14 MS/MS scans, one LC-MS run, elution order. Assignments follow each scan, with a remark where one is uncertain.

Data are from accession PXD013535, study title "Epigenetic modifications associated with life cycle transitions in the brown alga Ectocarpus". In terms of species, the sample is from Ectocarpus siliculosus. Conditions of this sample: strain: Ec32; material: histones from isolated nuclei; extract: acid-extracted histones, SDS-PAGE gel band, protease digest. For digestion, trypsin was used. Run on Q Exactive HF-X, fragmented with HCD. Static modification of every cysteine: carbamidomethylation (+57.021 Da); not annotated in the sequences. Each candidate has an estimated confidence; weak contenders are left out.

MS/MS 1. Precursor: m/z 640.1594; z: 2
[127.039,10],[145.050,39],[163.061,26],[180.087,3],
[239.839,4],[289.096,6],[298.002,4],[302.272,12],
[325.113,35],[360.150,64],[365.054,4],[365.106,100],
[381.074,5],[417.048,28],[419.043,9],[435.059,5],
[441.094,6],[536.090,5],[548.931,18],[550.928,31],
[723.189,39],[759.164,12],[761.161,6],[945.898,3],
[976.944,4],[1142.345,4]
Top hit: unidentified

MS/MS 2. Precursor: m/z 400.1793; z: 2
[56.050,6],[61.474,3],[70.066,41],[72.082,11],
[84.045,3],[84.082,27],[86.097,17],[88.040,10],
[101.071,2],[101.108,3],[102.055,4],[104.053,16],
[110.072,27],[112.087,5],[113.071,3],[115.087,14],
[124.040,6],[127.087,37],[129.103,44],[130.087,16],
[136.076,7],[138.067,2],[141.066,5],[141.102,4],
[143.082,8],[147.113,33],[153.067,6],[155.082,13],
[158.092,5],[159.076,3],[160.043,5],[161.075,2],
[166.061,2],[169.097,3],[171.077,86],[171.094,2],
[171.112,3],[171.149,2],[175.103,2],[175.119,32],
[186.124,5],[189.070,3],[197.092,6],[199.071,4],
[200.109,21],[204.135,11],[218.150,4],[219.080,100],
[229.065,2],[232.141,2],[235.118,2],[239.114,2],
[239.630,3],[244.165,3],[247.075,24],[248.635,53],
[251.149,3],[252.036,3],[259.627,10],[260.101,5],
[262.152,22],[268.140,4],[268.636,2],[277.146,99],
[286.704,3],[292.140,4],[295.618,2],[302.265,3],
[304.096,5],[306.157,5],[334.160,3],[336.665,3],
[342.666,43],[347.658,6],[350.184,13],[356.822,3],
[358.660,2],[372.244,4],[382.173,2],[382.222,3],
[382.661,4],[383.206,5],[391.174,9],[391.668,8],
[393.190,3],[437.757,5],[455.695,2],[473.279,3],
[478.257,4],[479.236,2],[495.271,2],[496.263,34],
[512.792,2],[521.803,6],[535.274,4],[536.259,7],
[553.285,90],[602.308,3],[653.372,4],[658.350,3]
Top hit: DMGPHSR (medium)
Identified fragments:
70.066,imm(P)
88.040,a1
104.053,imm(M)
110.072,imm(H)
112.087,imm(R-NH3)
127.087,int GP-CO
155.082,int GP
158.092,y1-NH3
161.075,int MG-CO
175.119,y1
189.070,int MG
219.080,a2
229.065,b2-H2O
235.118,int PH
239.630,y4-H2O(2+)
247.075,b2
248.635,y4(2+)
262.152,y2
268.140,y5-H2O(2+)
268.636,y5-NH3(2+)
277.146,y5(2+)
292.140,int GPH
304.096,b3
342.666,y6(2+)
391.174,prec-H2O(2+)
391.668,prec-NH3(2+)
478.257,y4-H2O
479.236,y4-NH3
496.263,y4
535.274,y5-H2O
536.259,y5-NH3
553.285,y5

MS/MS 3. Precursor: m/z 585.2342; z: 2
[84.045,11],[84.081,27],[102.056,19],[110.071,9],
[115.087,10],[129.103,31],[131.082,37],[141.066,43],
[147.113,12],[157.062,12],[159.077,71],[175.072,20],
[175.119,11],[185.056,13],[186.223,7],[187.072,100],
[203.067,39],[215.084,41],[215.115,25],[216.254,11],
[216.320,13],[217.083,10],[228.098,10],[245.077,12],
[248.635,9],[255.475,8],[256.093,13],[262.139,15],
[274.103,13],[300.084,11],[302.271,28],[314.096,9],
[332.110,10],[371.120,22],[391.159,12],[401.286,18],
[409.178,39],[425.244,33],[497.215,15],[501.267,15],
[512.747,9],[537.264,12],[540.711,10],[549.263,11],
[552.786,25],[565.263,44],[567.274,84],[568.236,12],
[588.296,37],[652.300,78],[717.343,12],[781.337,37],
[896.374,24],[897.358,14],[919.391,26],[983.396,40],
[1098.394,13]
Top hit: ADSDESGVM(+15.99)DK (high)
Explained intensity: 52%
Backbone bonds with an ion: 8 of 10
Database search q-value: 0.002
Order not fixed by the main ion series: A1-D2, G7-V8
Identified fragments:
84.045,imm(E-H2O)
84.081,imm(K-NH3)
102.056,imm(E)
129.103,y1-H2O
147.113,y1
159.077,a2
187.072,b2
256.093,b3-H2O
262.139,y2
274.103,b3
314.096,int SDE-H2O
332.110,int SDE
371.120,b4-H2O
391.159,y3-H2O
409.178,y3
501.267,y5-CH4SO
540.711,y10-H2O(2+)
565.263,y5
588.296,y6-CH4SO
652.300,y6
717.343,y7-CH4SO
781.337,y7
896.374,y8
983.396,y9

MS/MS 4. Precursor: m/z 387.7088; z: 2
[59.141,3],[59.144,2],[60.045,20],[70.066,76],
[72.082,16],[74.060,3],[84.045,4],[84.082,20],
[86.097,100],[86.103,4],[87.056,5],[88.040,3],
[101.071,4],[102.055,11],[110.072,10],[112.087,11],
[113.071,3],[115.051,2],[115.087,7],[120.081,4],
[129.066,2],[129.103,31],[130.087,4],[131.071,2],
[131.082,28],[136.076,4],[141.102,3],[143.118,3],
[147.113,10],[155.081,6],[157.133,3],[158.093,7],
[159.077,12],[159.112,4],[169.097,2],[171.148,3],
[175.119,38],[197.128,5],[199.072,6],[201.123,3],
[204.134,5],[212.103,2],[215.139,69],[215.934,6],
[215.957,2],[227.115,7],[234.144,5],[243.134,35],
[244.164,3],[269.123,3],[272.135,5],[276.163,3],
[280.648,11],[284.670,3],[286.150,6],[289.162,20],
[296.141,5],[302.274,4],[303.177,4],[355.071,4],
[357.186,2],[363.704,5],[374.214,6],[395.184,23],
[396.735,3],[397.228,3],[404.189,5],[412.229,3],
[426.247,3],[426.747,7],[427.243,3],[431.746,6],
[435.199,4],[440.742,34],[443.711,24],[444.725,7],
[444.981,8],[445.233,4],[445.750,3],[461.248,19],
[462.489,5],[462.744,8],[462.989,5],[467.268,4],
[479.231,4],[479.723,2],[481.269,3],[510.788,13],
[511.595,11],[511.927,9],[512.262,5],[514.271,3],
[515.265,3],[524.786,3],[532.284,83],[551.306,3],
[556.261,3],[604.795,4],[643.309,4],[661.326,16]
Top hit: LEASAQR (fairly high)
Explained intensity: 42%
Backbone bonds with an ion: 6 of 6
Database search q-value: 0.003
Order not fixed by the main ion series: none
Identified fragments:
60.045,imm(S)
84.045,imm(E-H2O)
86.097,imm(L/I)
101.071,imm(Q)
102.055,imm(E)
112.087,imm(R-NH3)
158.093,y1-NH3
175.119,y1
215.139,a2
243.134,b2
286.150,y2-NH3
303.177,y2
357.186,y3-NH3
374.214,y3
461.248,y4
514.271,y5-H2O
532.284,y5
643.309,y6-H2O
661.326,y6

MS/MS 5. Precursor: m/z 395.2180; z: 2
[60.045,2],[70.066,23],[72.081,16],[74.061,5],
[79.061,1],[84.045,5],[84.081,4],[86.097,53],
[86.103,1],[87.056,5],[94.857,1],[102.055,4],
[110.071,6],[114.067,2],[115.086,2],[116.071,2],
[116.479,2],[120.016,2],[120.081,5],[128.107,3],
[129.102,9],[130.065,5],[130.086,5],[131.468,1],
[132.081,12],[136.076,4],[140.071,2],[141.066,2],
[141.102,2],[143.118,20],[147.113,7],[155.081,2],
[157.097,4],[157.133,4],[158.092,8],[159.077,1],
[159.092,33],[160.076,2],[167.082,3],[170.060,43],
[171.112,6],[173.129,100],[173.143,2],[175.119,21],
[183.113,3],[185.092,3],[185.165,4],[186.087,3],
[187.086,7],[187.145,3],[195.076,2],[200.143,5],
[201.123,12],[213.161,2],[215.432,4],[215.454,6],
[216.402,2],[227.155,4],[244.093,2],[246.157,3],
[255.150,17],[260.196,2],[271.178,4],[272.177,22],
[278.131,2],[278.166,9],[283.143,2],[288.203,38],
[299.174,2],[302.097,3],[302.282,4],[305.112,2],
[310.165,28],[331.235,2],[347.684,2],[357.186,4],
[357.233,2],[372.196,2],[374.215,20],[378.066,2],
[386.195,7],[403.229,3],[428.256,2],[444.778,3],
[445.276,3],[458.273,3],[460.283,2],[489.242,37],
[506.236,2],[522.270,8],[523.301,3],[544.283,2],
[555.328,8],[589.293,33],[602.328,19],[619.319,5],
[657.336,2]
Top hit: unassigned

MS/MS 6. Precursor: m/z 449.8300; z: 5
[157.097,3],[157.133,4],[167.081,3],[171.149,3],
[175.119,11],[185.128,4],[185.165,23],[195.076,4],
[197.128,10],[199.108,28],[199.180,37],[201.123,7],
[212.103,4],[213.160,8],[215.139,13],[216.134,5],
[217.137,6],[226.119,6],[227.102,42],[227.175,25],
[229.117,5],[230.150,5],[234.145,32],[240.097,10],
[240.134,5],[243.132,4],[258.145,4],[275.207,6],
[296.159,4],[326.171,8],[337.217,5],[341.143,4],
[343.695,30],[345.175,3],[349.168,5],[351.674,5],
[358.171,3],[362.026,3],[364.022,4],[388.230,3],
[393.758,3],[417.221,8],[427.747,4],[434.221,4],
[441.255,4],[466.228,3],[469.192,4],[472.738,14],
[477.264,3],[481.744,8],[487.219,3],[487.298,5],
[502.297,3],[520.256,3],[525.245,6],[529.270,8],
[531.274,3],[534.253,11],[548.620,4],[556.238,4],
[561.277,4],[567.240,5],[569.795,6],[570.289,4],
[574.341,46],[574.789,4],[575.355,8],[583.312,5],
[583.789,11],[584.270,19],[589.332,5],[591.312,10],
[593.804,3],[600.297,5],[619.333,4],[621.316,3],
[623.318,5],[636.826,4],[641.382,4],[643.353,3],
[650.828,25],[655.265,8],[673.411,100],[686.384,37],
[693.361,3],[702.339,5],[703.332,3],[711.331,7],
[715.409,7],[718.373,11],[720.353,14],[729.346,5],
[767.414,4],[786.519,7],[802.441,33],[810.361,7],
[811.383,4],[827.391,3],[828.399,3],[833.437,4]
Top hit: unassigned

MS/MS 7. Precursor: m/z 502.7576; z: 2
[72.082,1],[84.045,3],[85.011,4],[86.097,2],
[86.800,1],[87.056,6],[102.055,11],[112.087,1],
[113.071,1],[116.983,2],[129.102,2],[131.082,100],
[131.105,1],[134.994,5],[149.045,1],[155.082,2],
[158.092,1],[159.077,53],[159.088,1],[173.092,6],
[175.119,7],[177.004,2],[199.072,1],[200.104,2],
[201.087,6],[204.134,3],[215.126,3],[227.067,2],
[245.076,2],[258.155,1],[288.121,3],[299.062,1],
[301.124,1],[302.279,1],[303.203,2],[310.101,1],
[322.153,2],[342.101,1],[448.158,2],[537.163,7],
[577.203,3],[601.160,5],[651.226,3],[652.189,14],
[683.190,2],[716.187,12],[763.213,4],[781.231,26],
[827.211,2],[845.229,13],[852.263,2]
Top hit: no reliable match

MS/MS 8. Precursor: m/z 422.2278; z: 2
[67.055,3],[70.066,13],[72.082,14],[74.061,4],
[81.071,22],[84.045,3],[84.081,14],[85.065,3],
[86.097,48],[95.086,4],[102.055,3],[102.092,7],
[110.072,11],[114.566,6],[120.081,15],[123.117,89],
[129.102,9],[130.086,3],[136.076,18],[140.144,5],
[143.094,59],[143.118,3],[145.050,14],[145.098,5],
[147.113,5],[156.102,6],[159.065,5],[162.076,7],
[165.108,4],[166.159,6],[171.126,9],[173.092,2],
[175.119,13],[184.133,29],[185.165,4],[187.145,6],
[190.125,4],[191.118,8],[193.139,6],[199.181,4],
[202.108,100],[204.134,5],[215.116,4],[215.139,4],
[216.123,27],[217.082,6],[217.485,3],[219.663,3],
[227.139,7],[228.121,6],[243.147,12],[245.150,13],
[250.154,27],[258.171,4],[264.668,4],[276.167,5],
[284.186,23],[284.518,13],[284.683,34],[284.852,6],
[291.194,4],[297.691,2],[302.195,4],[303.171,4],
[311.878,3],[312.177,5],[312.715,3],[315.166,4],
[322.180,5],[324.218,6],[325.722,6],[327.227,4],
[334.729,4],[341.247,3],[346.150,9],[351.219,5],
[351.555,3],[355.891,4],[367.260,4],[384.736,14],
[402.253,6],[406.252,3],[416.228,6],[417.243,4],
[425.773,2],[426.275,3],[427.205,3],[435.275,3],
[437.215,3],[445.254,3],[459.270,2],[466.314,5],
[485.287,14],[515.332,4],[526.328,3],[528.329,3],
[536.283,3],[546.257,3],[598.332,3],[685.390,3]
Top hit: no reliable match

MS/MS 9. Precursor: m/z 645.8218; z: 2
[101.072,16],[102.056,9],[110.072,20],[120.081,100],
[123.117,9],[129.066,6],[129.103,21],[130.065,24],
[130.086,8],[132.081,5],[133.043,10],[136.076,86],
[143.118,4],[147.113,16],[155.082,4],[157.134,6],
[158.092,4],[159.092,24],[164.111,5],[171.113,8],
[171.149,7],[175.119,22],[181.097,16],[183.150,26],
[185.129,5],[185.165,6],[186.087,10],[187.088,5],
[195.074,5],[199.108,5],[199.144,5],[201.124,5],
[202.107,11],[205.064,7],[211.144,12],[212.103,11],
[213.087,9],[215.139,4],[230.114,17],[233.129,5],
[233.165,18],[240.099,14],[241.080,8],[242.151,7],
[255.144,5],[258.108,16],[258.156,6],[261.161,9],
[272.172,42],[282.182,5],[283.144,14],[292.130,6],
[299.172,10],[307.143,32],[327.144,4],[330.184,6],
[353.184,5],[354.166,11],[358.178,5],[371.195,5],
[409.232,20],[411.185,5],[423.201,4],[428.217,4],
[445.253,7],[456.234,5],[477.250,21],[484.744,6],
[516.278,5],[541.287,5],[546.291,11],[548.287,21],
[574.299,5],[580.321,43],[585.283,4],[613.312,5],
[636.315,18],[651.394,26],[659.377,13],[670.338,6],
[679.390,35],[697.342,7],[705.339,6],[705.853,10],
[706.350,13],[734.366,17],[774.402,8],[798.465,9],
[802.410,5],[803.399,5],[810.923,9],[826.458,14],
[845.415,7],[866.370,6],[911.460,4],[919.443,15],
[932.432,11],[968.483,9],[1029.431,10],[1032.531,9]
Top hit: no reliable match

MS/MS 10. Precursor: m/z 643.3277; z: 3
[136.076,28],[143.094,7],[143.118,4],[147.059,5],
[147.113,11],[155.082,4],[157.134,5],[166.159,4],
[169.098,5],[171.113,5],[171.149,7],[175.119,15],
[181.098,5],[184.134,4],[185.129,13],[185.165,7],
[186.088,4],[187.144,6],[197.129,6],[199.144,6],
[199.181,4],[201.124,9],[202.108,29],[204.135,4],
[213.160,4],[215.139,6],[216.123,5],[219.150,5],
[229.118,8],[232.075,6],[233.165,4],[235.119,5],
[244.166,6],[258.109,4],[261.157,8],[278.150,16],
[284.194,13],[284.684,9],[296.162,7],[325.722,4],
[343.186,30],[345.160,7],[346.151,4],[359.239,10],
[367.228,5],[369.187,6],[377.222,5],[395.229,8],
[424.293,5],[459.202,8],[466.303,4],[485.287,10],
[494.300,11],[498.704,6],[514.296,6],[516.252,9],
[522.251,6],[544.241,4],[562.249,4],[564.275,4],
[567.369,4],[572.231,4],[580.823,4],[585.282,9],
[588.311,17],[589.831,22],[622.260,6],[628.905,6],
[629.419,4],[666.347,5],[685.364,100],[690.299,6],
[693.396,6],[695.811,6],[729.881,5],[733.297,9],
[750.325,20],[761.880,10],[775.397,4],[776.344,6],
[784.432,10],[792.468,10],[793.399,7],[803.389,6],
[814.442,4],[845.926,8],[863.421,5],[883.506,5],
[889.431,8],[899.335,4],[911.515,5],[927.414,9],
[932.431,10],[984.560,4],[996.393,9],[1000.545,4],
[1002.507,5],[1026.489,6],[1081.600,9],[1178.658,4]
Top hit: no confident match

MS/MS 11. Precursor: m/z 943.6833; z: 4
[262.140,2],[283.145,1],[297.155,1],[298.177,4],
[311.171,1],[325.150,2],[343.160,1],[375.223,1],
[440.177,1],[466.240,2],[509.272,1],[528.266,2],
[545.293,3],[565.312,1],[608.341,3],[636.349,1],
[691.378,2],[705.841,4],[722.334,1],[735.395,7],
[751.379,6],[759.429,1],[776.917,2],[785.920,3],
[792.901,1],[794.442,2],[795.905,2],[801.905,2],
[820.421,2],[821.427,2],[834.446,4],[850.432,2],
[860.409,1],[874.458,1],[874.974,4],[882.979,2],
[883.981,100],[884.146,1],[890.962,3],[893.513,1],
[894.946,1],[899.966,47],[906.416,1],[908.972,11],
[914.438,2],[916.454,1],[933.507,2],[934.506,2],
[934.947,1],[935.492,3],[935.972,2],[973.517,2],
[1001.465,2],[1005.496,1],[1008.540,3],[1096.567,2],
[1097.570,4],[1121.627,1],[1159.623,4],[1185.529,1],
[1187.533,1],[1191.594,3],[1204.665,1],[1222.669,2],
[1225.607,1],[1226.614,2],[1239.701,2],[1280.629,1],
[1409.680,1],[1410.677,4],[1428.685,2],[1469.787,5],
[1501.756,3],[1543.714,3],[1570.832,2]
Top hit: AFDGVLISNNRYDEKEDFGEGDLGESYDAVSFGR (low)
Identified fragments:
466.240,y4
565.312,y5
636.349,y6
751.379,y7
914.438,y8
1001.465,y9
1187.533,y11

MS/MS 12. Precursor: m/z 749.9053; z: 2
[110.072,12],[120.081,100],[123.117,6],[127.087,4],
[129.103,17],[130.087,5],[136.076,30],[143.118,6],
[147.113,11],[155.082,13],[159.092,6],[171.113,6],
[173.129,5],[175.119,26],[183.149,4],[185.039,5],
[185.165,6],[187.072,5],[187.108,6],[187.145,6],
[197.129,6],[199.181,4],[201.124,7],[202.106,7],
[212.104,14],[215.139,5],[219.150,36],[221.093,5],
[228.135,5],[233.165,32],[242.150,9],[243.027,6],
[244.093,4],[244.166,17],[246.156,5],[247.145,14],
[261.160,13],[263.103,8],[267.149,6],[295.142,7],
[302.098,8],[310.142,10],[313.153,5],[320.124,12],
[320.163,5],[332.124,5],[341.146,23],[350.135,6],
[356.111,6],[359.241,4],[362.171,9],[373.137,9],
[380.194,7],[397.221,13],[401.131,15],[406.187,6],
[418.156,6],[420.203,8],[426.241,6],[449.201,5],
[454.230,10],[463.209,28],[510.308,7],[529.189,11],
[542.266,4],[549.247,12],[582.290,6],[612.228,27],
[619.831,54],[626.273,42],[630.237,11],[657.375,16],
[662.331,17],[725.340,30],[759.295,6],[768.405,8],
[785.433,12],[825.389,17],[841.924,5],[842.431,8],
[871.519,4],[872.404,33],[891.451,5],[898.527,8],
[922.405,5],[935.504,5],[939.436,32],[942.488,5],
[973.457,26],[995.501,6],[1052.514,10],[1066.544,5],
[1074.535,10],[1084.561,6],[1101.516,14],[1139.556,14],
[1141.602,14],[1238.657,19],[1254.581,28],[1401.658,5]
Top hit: no confident match

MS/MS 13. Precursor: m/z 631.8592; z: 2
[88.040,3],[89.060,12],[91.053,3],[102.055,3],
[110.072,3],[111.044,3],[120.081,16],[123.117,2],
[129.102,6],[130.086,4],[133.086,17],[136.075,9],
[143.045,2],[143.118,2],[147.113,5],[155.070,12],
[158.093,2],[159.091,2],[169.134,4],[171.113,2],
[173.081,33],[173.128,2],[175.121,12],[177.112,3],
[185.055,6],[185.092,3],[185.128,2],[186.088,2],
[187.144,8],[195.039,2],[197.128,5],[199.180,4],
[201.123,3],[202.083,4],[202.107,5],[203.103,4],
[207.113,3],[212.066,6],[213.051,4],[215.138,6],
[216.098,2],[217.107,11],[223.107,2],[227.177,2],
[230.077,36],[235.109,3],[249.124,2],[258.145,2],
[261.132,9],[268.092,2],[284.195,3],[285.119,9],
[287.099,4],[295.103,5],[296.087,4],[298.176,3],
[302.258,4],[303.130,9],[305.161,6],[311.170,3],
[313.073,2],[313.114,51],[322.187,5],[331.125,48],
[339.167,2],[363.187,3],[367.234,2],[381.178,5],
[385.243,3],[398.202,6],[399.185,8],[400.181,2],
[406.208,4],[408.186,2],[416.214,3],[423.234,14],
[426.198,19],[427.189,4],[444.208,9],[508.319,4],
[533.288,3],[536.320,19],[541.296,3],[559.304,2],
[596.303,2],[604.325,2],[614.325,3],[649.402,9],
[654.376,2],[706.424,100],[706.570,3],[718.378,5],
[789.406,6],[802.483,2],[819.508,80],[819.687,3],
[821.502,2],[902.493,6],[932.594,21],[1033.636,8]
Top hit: unidentified

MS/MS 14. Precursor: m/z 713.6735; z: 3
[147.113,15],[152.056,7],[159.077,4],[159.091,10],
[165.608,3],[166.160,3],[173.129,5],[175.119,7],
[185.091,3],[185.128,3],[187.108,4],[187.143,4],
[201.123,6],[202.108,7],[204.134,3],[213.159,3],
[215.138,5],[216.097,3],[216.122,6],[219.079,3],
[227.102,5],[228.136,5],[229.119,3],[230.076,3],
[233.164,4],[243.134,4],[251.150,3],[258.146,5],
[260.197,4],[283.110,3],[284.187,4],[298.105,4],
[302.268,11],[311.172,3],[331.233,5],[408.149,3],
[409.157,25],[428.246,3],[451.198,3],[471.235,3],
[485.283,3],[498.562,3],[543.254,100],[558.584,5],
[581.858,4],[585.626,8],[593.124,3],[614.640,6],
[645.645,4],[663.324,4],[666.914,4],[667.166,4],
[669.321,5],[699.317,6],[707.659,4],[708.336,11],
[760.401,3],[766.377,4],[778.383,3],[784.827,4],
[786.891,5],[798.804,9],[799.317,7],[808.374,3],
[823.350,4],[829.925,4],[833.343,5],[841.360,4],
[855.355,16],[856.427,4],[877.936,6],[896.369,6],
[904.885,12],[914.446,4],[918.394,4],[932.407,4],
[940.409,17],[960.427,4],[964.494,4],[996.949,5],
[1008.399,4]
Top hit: no reliable match